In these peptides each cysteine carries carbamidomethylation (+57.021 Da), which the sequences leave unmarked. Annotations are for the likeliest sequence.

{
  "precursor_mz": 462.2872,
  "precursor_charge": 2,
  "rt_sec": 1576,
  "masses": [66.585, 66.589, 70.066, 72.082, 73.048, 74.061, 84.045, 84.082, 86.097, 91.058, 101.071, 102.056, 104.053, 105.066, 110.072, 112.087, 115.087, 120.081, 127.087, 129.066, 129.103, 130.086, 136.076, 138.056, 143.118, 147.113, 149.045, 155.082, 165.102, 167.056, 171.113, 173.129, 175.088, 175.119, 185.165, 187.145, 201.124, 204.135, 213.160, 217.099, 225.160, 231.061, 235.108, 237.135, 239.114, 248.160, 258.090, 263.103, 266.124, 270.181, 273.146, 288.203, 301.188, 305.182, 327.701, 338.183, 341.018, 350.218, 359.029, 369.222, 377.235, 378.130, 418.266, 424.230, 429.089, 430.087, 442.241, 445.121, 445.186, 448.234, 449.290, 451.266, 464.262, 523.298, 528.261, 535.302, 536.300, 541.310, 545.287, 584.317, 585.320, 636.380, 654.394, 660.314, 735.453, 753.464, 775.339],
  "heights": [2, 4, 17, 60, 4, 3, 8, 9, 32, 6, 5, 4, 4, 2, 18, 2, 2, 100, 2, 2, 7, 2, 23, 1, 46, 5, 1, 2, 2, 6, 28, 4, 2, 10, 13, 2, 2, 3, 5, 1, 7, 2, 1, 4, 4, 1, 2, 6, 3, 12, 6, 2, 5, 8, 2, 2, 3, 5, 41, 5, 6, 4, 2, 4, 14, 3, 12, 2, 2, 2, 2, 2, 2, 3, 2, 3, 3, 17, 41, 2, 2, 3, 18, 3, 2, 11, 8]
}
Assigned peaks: 72.082 [imm(V)]; 74.061 [imm(T)]; 84.082 [imm(K-NH3)]; 86.097 [imm(L/I)]; 110.072 [imm(H)]; 129.103 [y1-H2O]; 130.086 [y1-NH3]; 143.118 [a2]; 147.113 [y1]; 171.113 [b2]; 204.135 [y2]; 270.181 [b3]; 305.182 [y3]; 327.701 [y6^2+]; 338.183 [internal-VHT]; 350.218 [internal-IVH]; 377.235 [y7^2+]; 424.230 [y4-H2O]; 442.241 [y4]; 449.290 [internal-VIVH]; 451.266 [internal-IVHT]; 523.298 [y5-H2O]; 541.310 [y5]; 636.380 [y6-H2O]; 654.394 [y6]; 735.453 [y7-H2O]; 753.464 [y7]
Best hit: GLVIVHTGK (0.99)
Modified residues: none
Chemical formula: C42H74N12O11
Calculated monoisotopic mass: 922.5600 Da
Precursor error: -0.2 ppm
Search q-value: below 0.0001
Source protein: Corrinoid adenosyltransferase (Pden_2529, A1B522)
Residues: 32-40
Protein's organism: Paracoccus denitrificans
Probable second peptide in the scan: HQVVAVYSQPPR (3+), giving 175.119 [y1]; 266.124 [b2]; 369.222 [y3]; 464.262 [b4]; 535.302 [b5]; 584.317 [y5]

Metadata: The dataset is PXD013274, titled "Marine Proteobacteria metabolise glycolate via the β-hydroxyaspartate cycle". Sample species: Paracoccus denitrificans PD1222. Sample conditions: strain: PD1222; material: cells; time: mid-exponential phase; extract: SDS lysate, tryptic peptides (SP3). Protease for the digest: trypsin. The instrument in this experiment was Q Exactive.